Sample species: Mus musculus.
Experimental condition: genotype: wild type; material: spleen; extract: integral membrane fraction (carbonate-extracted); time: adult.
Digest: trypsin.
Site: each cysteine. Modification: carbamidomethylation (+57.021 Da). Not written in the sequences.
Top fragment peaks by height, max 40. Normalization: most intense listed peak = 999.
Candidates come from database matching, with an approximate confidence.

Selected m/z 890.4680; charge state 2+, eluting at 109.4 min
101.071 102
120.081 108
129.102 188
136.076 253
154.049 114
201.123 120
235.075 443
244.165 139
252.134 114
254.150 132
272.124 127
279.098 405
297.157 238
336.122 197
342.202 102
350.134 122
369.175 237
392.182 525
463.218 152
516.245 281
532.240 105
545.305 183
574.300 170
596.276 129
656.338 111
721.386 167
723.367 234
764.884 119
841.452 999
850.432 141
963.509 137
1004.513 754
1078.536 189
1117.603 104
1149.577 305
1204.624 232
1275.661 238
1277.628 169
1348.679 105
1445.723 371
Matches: {"YDIIASIYPAQNGQVK": "high"}
Modifications: none | Chemical formula: C81H126N20O25 | Calculated monoisotopic mass: 1778.9203 Da | Intensity explained: 52% | Precursor neutral mass: 1778.921 Da | Peptide ends: one end was not made by the enzyme | Order taken from the database: Y1-D2, P9-Q11, N12-K16
Fragment assignments:
y5 545.305
y8 +PAQ 841.452
y9 +Y 1004.513
y10 +I 1117.603
y11 +S 1204.624
y12 +A 1275.661
b2 +YD 279.098
b3 +I 392.182
y1-H2O 129.102
y6-NH3 656.338
SI internal 201.123
PAQ internal 297.157
DII internal 342.202
PAQNGQ internal 596.276
immonium Q 101.071
immonium Y 136.076